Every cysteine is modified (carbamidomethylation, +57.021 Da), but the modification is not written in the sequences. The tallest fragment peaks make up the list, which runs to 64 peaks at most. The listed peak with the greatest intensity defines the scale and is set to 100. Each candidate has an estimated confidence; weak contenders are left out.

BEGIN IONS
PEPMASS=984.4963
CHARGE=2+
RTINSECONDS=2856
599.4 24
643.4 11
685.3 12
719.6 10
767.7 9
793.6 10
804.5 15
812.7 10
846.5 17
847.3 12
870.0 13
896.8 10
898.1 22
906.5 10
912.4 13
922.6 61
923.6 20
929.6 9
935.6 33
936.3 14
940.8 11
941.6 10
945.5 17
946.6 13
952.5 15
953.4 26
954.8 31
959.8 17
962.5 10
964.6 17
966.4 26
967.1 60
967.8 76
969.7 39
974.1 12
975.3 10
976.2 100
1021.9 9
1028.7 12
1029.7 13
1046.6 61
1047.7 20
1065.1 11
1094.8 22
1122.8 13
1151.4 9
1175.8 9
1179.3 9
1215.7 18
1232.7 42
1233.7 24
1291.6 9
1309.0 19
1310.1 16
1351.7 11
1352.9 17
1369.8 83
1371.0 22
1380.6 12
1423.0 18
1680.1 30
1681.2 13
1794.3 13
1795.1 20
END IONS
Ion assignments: 846.5 [y_6]; 959.8 [y_7]; 1046.6 [y_8]; 1175.8 [y_9]; 1232.7 [y_10]; 1369.8 [y_11]; 685.3 [y_11^2]; 599.4 [b_5]; 793.6 [b_7]; 922.6 [b_8]; 1122.8 [b_10]; 1309.0 [b_11]; 1423.0 [b_12]; 1680.1 [b_14]; 643.4 [y_5-NH3]; 1028.7 [y_8-H2O]; 1215.7 [y_10-NH3]; 1351.7 [y_11-H2O]; 719.6 [b_6-NH3]; 923.6 [b_8 iso1]; 1047.7 [y_8 iso1]; 1233.7 [y_10 iso1]; 1310.1 [b_11 iso1]; 1681.2 [b_14 iso1]
Candidate peptides: {"LVMVRHGESLWNQENR": "near certain, 99%"}
Chemical formula: C84H134N28O25S; Theoretical neutral mass: 1966.9796 Da; Error: -0.8 ppm; Share of listed intensity explained: 41%; Cleavages seen: 9 of 15; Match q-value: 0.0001; Protein match: Phosphoglycerate mutase 2 (Pgam2, O70250); Protein positions: 6-21

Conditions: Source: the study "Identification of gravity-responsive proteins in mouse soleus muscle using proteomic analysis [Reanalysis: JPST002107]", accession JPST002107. Material from Mus musculus was analysed. Enzyme: trypsin. Instrument: LTQ Orbitrap Elite, CID. The fragment scans are low resolution (about ±0.5 m/z).